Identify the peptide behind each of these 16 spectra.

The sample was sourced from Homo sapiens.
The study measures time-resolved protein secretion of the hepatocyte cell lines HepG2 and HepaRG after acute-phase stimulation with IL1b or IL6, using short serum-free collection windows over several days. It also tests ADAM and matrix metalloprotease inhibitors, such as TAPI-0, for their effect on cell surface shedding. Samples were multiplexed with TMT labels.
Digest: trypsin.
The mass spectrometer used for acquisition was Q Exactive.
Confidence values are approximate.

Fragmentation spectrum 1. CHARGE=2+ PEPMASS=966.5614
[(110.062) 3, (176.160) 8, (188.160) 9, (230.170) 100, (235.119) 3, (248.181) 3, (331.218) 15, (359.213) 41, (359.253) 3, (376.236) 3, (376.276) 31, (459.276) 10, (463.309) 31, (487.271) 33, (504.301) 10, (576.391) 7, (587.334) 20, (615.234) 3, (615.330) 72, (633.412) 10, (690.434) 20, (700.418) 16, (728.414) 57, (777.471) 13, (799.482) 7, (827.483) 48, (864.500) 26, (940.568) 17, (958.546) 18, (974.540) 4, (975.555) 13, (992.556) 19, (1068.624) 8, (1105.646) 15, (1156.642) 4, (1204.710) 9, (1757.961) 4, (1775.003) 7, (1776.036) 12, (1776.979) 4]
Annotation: {"230.170": "tag ion", "615.330": "b3", "728.414": "b4", "827.483": "b5", "359.213": "b1", "487.271": "b2", "463.309": "y2", "376.276": "y1", "864.500": "y7", "587.334": "a3", "690.434": "y5", "992.556": "y8", "940.568": "b6", "700.418": "a4", "331.218": "a1", "1105.646": "y9", "777.471": "y6", "633.412": "y4", "459.276": "a2", "1204.710": "y10", "1068.624": "b7", "576.391": "y3", "799.482": "a5", "974.540": "y8-H2O", "359.253": "y1-NH3"}
Leading candidate: [+229.1629]-EQQIVIQSSGGLSK[+229.1629] - near certain, 99%
Molecular formula: C78[13C]8H148N20[15N]2O27
Precursor mass error: -0.6 ppm
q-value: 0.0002
Organism: Homo sapiens

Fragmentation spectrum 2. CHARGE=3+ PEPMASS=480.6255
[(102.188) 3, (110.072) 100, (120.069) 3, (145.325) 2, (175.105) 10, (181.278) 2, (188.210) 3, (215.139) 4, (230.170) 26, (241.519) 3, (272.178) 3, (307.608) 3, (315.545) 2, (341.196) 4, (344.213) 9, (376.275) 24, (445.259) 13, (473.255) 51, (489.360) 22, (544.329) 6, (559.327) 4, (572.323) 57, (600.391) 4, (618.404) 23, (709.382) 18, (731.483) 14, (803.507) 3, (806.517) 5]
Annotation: {"110.072": "imm. H", "572.323": "b3", "473.255": "b2", "230.170": "tag ion", "376.275": "y1", "618.404": "y3", "489.360": "y2", "709.382": "b4", "731.483": "y4", "445.259": "a2", "344.213": "b1", "544.329": "a3", "600.391": "y3-H2O"}
Leading candidate: [+229.1629]-NEVHLEIK[+229.1629] - near certain, 99%
Molecular formula: C59[13C]8H112N14[15N]2O18
Precursor mass error: -0.2 ppm
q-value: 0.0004
Organism: Homo sapiens

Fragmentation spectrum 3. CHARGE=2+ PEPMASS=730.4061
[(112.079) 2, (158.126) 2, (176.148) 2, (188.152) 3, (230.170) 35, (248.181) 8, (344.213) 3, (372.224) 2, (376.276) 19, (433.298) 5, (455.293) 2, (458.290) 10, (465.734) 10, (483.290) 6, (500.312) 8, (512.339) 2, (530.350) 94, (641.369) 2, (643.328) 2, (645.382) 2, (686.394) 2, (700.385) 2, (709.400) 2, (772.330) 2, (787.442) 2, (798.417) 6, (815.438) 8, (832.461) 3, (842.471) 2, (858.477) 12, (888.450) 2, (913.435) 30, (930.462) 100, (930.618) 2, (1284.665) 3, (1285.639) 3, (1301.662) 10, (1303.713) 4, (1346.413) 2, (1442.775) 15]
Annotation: {"930.462": "b5", "530.350": "y3", "230.170": "tag ion", "913.435": "b5-NH3", "376.276": "y1", "465.734": "b5++", "500.312": "b2", "815.438": "b4", "483.290": "b2-NH3", "798.417": "b4-NH3", "433.298": "y2", "344.213": "b1", "512.339": "y3-H2O", "645.382": "y4", "686.394": "b3", "787.442": "a4"}
Leading candidate: [+229.1629]-NRWEDPGK[+229.1629] - near certain, 99%
Molecular formula: C59[13C]8H104N16[15N]2O18
Precursor mass error: -0.6 ppm
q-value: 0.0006
Organism: Homo sapiens

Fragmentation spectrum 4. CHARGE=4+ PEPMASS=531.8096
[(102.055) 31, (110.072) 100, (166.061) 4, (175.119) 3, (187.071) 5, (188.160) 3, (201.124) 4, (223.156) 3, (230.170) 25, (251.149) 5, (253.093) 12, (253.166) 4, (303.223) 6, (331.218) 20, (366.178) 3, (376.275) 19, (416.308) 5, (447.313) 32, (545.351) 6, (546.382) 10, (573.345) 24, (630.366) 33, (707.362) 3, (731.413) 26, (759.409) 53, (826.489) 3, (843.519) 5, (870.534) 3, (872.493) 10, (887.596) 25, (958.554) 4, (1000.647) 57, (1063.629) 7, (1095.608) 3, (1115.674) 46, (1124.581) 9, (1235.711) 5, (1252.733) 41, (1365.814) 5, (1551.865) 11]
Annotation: {"110.072": "imm. H", "1000.647": "y7", "759.409": "b5", "1115.674": "y8", "1252.733": "y9", "630.366": "b4", "447.313": "y2", "102.055": "imm. E", "731.413": "a5", "230.170": "tag ion", "573.345": "b3", "331.218": "b1", "376.275": "y1", "253.093": "internal-HD", "872.493": "b6", "546.382": "y3", "1124.581": "b8", "545.351": "a3", "303.223": "a1", "416.308": "a2", "1365.814": "y10", "187.071": "internal-EG", "251.149": "internal-LH", "1235.711": "y9-NH3", "870.534": "y6-NH3", "366.178": "internal-LHD", "223.156": "internal-LH-CO"}
Leading candidate: [+229.1629]-TLEGELHDLRGQVAK[+229.1629] - near certain, 99%
Molecular formula: C87[13C]8H160N24[15N]2O28
Precursor mass error: -0.5 ppm
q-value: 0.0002
Organism: Homo sapiens

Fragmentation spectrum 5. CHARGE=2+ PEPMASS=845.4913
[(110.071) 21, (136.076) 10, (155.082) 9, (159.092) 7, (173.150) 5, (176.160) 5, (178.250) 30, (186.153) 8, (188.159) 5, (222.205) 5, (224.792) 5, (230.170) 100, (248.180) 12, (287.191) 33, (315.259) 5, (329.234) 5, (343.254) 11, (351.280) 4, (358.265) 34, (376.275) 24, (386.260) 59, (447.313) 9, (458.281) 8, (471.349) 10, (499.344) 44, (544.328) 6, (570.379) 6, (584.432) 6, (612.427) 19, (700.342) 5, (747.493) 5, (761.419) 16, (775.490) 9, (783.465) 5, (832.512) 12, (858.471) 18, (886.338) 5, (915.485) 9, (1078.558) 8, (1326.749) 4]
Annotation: {"230.170": "tag ion", "386.260": "b2", "499.344": "b3", "358.265": "a2", "287.191": "b1", "376.275": "y1", "612.427": "b4", "858.471": "y6", "761.419": "y5", "832.512": "b6", "471.349": "a3", "136.076": "imm. Y", "155.082": "internal-GP", "775.490": "b5", "915.485": "y7", "447.313": "y2", "1078.558": "y8", "584.432": "a4", "747.493": "a5"}
Leading candidate: [+229.1629]-GVLLYGPPGC[+57.0215]AK[+229.1629] - near certain, 99%
Molecular formula: C72[13C]8H130N16[15N]2O19S
Precursor mass error: -0.5 ppm
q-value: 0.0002
Organism: Homo sapiens

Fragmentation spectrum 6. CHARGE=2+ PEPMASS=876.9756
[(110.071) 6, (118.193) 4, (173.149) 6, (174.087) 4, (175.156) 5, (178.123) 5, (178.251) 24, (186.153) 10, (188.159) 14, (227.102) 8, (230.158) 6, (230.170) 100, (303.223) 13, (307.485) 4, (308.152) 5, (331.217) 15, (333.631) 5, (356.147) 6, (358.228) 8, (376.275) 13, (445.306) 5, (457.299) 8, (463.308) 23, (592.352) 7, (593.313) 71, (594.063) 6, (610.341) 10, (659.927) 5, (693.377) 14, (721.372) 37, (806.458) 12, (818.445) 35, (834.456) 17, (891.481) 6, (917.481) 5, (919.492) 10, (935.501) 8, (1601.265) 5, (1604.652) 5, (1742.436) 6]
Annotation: {"230.170": "tag ion", "593.313": "b3", "721.372": "b4", "818.445": "y5", "463.308": "y2", "834.456": "b5", "331.217": "b1", "693.377": "a4", "376.275": "y1", "303.223": "a1", "806.458": "a5", "919.492": "y6", "935.501": "b6", "227.102": "internal-PE", "592.352": "y3", "356.147": "internal-PEE"}
Leading candidate: [+229.1629]-TFDQLTPEESK[+229.1629] - near certain, 99%
Molecular formula: C72[13C]8H127N15[15N]2O26
Precursor mass error: +1.1 ppm
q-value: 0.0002
Organism: Homo sapiens

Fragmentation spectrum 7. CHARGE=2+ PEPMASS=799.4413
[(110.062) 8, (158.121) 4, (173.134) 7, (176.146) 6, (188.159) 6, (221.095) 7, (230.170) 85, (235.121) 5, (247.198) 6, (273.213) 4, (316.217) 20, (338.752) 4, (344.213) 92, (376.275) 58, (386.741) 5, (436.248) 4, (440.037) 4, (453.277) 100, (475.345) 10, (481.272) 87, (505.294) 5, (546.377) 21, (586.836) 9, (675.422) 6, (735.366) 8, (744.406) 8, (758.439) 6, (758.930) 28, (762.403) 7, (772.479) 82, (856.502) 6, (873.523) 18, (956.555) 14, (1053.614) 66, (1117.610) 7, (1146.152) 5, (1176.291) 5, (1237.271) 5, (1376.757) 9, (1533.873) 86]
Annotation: {"453.277": "a2", "344.213": "b1", "481.272": "b2", "230.170": "tag ion", "772.479": "y5", "1053.614": "y8-CH4SO", "376.275": "y1", "546.377": "y3", "316.217": "a1", "873.523": "y6", "956.555": "y7-CH4SO", "475.345": "y2", "762.403": "b5-CH4SO", "1117.610": "y8", "675.422": "y4", "856.502": "y6-NH3", "235.121": "internal-HP", "386.741": "y5++"}
Leading candidate: [+229.1629]-NHPM[+15.9949]TPEAVK[+229.1629] - near certain, 99%
Molecular formula: C64[13C]8H118N16[15N]2O20S
Precursor mass error: -1.2 ppm
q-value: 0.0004
Organism: Homo sapiens

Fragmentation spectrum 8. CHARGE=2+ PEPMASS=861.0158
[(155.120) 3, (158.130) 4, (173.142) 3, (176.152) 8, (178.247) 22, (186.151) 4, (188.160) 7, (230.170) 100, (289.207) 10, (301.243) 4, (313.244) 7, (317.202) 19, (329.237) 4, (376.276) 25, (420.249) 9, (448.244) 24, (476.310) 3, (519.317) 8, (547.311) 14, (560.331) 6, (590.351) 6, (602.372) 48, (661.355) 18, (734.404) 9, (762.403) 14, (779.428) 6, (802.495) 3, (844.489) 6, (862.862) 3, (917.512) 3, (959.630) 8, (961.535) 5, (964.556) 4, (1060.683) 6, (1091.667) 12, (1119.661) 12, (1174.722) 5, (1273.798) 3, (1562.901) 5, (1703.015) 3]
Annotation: {"230.170": "tag ion", "602.372": "y3", "376.276": "y1", "448.244": "b2", "317.202": "b1", "661.355": "b4", "762.403": "b5", "547.311": "b3", "1119.661": "b6", "1091.667": "a6", "289.207": "a1", "420.249": "a2", "734.404": "a5", "959.630": "y4", "519.317": "a3", "1060.683": "y5", "560.331": "b6++", "1174.722": "y6", "1273.798": "y7"}
Leading candidate: [+229.1629]-SMVNTK[+229.1629]PEK[+229.1629] - near certain, 99%
Molecular formula: C67[13C]12H136N15[15N]3O21S
Precursor mass error: +0.5 ppm
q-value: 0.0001
Organism: Homo sapiens

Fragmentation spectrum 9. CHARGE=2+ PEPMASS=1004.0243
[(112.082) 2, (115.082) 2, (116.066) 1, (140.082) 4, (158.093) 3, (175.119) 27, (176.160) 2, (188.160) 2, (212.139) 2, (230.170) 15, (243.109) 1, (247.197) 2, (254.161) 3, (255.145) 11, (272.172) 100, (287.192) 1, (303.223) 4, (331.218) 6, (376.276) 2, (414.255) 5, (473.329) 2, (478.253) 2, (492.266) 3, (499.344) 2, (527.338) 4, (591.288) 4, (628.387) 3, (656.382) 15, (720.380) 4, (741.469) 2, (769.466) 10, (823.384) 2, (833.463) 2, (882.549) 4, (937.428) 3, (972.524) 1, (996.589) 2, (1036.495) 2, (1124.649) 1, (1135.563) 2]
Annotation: {"272.172": "y2", "175.119": "y1", "230.170": "tag ion", "656.382": "b4-CH4SO", "255.145": "y2-NH3", "769.466": "b5-CH4SO", "331.218": "b1", "414.255": "b2-CH4SO", "303.223": "a1", "527.338": "b3-CH4SO", "882.549": "b6-CH4SO", "591.288": "y5", "720.380": "b4", "254.161": "y2-H2O", "158.093": "y1-NH3", "996.589": "b7-CH4SO", "833.463": "b5", "478.253": "b2", "1124.649": "b8-CH4SO", "243.109": "internal-NQ"}
Leading candidate: [+229.1629]-TM[+15.9949]LELINQLDGFDPR - near certain, 99%
Molecular formula: C85[13C]4H144N21[15N]O28S
Precursor mass error: -0.3 ppm
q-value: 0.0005
Organism: Homo sapiens

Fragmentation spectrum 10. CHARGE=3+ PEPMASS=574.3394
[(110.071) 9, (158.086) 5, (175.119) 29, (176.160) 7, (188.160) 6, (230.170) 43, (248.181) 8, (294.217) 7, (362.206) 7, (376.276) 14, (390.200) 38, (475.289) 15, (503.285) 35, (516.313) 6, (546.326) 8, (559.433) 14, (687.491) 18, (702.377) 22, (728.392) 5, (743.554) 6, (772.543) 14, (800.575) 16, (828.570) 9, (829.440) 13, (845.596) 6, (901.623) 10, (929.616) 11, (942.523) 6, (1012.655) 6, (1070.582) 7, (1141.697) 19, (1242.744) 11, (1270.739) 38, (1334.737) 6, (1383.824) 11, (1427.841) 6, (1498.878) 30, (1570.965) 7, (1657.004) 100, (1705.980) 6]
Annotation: {"230.170": "tag ion", "1270.739": "b7-CH4SO", "175.119": "y1", "1141.697": "b6-CH4SO", "687.491": "a2", "800.575": "a3", "559.433": "a1", "829.440": "y7-CH4SO", "1383.824": "b8-CH4SO", "929.616": "b4", "901.623": "a4", "828.570": "b3", "294.217": "b1++", "1070.582": "y9-CH4SO", "516.313": "y4", "1334.737": "b7", "942.523": "y8-CH4SO", "1012.655": "b5-CH4SO", "728.392": "y6-CH4SO"}
Leading candidate: [+229.1629]-K[+229.1629]QITM[+15.9949]EELVR - near certain, 99%
Molecular formula: C69[13C]8H135N17[15N]2O22S
Precursor mass error: +0.3 ppm
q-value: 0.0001
Organism: Homo sapiens

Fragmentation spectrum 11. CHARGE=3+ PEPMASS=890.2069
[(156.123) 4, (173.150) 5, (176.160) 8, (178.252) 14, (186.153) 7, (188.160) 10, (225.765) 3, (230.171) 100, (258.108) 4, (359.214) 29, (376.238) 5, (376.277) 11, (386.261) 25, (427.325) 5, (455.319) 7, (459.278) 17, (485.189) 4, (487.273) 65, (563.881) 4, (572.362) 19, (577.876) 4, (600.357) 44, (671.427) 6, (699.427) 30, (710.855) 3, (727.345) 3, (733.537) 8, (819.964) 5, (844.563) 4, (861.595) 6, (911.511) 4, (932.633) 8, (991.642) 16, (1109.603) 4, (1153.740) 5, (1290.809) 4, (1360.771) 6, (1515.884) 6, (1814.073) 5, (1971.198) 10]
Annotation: {"230.171": "tag ion", "487.273": "b2", "600.357": "b3", "699.427": "b4", "359.214": "b1", "572.362": "a3", "459.278": "a2", "376.277": "y1", "733.537": "y2", "932.633": "y4", "455.319": "internal-PK[+229.1629]", "861.595": "y3", "1515.884": "y9", "671.427": "a4", "427.325": "internal-PK[+229.1629]-CO", "1153.740": "b6", "844.563": "y3-NH3", "485.189": "internal-PEEE"}
Leading candidate: [+229.1629]-EQIVPK[+229.1629]PEEEVAQK[+229.1629]K[+229.1629] - near certain, 99%
Molecular formula: C109[13C]16H210N24[15N]4O34
Precursor mass error: +0.2 ppm
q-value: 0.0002
Organism: Homo sapiens

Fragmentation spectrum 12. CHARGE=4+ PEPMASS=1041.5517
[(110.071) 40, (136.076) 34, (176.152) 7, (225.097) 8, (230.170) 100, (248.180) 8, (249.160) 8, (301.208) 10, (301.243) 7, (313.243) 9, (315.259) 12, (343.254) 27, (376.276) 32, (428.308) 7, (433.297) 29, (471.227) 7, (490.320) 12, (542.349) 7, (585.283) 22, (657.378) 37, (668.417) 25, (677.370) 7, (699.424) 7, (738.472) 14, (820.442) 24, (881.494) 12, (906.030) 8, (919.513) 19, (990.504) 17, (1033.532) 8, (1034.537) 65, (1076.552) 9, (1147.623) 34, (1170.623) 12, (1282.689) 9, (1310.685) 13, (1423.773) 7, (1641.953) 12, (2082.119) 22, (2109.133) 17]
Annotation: {"230.170": "tag ion", "1034.537": "b7", "110.071": "imm. H", "657.378": "b4", "1147.623": "b8", "136.076": "imm. Y", "376.276": "y1", "433.297": "y2", "820.442": "b5", "919.513": "b6", "1310.685": "b9", "301.208": "b1", "1076.552": "y8", "1282.689": "a9", "225.097": "internal-HS", "542.349": "b3", "1423.773": "b10"}
Leading candidate: [+229.1629]-AQLDYVDLYLIHSPM[+15.9949]SLK[+229.1629]PGEELSPTDENGK[+229.1629] - very likely, 90%
Molecular formula: C177[13C]12H299N40[15N]3O59S
Precursor mass error: +0.6 ppm
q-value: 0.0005
Organism: Homo sapiens

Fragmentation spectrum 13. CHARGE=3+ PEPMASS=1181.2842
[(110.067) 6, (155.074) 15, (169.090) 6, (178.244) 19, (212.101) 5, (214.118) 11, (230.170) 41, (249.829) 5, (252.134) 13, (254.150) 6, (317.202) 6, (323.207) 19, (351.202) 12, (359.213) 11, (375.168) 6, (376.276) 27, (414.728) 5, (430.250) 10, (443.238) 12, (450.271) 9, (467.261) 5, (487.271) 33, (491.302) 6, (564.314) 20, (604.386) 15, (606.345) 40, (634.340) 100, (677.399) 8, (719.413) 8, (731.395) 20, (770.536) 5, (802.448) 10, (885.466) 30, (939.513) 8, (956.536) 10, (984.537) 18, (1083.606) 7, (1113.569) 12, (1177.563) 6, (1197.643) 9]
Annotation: {"634.340": "b4", "230.170": "tag ion", "606.345": "a4", "487.271": "b3", "885.466": "b7", "376.276": "y1", "731.395": "b5", "564.314": "internal-PPGVVN", "984.537": "b8", "604.386": "y3", "252.134": "internal-PPG", "351.202": "y4-H2O++", "1113.569": "y8-CH4SO", "359.213": "b1", "214.118": "internal-VN", "430.250": "b2", "802.448": "y5-CH4SO", "956.536": "a8", "1197.643": "b10", "450.271": "internal-PPGVV", "939.513": "y6-CH4SO", "719.413": "y4", "1083.606": "b9", "254.150": "internal-PGV", "1177.563": "y8", "375.168": "internal-PGYG", "491.302": "y2", "467.261": "internal-PGVVN"}
Leading candidate: [+229.1629]-EAGFPPGVVNIVPGYGPTAGAAISSHM[+15.9949]DIDK[+229.1629] - very likely, 90%
Molecular formula: C153[13C]8H251N37[15N]2O48S
Precursor mass error: -0.6 ppm
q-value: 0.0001
Organism: Homo sapiens

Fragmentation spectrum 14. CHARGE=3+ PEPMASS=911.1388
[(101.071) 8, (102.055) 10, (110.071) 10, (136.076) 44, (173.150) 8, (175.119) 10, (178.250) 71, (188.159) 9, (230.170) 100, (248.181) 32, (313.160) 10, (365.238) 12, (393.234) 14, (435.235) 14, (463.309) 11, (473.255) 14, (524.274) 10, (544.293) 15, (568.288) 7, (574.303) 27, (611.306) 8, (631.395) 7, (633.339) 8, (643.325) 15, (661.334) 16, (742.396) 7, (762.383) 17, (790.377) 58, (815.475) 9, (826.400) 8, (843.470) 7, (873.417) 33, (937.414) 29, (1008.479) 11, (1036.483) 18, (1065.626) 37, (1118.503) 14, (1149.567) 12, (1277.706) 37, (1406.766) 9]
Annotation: {"230.170": "tag ion", "790.377": "b6", "136.076": "imm. Y", "1277.706": "y9", "1065.626": "y7", "873.417": "b7-CH4SO", "937.414": "b7", "574.303": "b4", "1036.483": "b8-CH4SO", "762.383": "a6", "661.334": "b5", "643.325": "b5-H2O", "473.255": "b3", "435.235": "y3", "1149.567": "b9-CH4SO", "175.119": "y1", "102.055": "imm. E", "633.339": "a5", "101.071": "imm. Q", "631.395": "internal-SSVK[+229.1629]"}
Leading candidate: [+229.1629]-GGETSEM[+15.9949]YLIQPDSSVK[+229.1629]PYR - very likely, 90%
Molecular formula: C114[13C]8H193N27[15N]2O39S
Precursor mass error: +0.2 ppm
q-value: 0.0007
Organism: Homo sapiens

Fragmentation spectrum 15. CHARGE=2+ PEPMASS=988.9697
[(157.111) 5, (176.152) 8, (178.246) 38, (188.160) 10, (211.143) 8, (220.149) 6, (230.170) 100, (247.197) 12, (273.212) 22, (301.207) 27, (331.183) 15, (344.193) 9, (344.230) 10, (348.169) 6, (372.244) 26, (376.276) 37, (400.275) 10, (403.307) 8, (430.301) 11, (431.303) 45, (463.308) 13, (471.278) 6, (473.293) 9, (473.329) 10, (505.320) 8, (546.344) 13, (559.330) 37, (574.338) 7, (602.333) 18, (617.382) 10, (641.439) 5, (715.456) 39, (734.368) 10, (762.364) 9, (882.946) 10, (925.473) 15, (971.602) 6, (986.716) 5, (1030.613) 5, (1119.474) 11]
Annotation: {"230.170": "tag ion", "376.276": "y1", "301.207": "b1", "372.244": "b2", "273.212": "a1", "602.333": "b4", "463.308": "y2", "546.344": "y3-CH4SO", "1119.474": "b8-CH4SO", "617.382": "y4-CH4SO", "734.368": "a5", "762.364": "b5", "473.293": "b3", "574.338": "a4"}
Leading candidate: [+229.1629]-AATEC[+57.0215]M[+15.9949]C[+57.0215]NLAM[+15.9949]SK[+229.1629] - near certain, 99%
Molecular formula: C73[13C]8H139N19[15N]2O27S4
Precursor mass error: +0.4 ppm
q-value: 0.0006
Organism: Homo sapiens

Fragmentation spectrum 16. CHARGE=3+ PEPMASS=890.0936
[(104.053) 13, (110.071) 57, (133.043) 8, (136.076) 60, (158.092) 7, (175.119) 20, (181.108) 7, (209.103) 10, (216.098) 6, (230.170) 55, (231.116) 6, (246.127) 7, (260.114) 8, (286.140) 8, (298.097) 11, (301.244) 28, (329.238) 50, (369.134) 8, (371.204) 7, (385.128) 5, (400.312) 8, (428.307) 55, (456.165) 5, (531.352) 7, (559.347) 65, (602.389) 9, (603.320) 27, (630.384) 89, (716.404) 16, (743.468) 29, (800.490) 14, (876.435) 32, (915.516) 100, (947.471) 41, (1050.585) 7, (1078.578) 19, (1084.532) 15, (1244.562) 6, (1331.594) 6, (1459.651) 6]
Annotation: {"915.516": "b7", "630.384": "b4", "559.347": "b3", "136.076": "imm. Y", "110.071": "imm. H", "428.307": "b2", "230.170": "tag ion", "329.238": "b1", "947.471": "y9", "876.435": "y8", "743.468": "b5", "301.244": "a1", "603.320": "y6", "175.119": "y1", "1078.578": "b8", "716.404": "y7", "1084.532": "y10", "800.490": "b6", "104.053": "imm. M", "298.097": "internal-C[+57.0215]H", "209.103": "internal-HA", "602.389": "a4", "286.140": "internal-LGD", "369.134": "internal-C[+57.0215]HA", "133.043": "imm. C(cam)", "400.312": "a2", "371.204": "y3-NH3", "1050.585": "a8", "158.092": "y1-NH3", "531.352": "a3", "181.108": "internal-HA-CO", "216.098": "internal-TN", "1331.594": "y12", "1244.562": "y11", "231.116": "internal-VM", "1459.651": "y14", "456.165": "internal-ASC[+57.0215]H", "385.128": "internal-SC[+57.0215]H"}
Leading candidate: [+229.1629]-VVMALGDYMGASC[+57.0215]HAC[+57.0215]IGGTNVR - near certain, 99%
Molecular formula: C108[13C]4H183N32[15N]O34S4
Precursor mass error: -0.1 ppm
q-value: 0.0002
Organism: Homo sapiens